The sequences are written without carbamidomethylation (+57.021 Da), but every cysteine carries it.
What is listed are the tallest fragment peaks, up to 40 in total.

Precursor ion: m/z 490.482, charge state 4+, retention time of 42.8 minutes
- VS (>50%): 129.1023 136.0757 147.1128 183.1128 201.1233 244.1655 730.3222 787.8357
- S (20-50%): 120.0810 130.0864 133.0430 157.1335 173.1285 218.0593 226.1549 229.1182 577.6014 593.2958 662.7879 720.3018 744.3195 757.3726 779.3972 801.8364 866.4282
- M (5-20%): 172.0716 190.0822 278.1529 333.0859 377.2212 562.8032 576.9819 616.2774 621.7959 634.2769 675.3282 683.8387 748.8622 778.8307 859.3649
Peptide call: LDGCFSSSRERAEGYPK
Confidence in the match: 0.90
Modified residues: only the fixed ones | Formula: C82H127N25O29S | From protein: Alpha-N-acetylgalactosaminidase (Naga, Q9QWR8) | Residues: 155-171 | Measured neutral mass: 1957.899 Da | Order taken from the database: L1-D2, G3-C4, S6-A12, E13-Y15
Assignments:
147.11 y1
244.17 y2
593.30 y5
683.84 y12++
757.37 y13++
577.60 y15+++
229.12 b2
129.10 y1-H2O
130.09 y1-NH3
226.15 y2-H2O
675.33 y12-NH3++
748.86 y13-NH3++
201.12 a2
333.09 int. DGC
120.08 immonium F
133.04 immonium C(cam)
136.08 immonium Y

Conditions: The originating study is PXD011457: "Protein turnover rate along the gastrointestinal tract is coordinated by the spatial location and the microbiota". Sample source (organism): Mus musculus. Sample details: fraction: SAX fraction pH 11. Proteolysis was carried out with trypsin. The peptide ions were fragmented by HCD.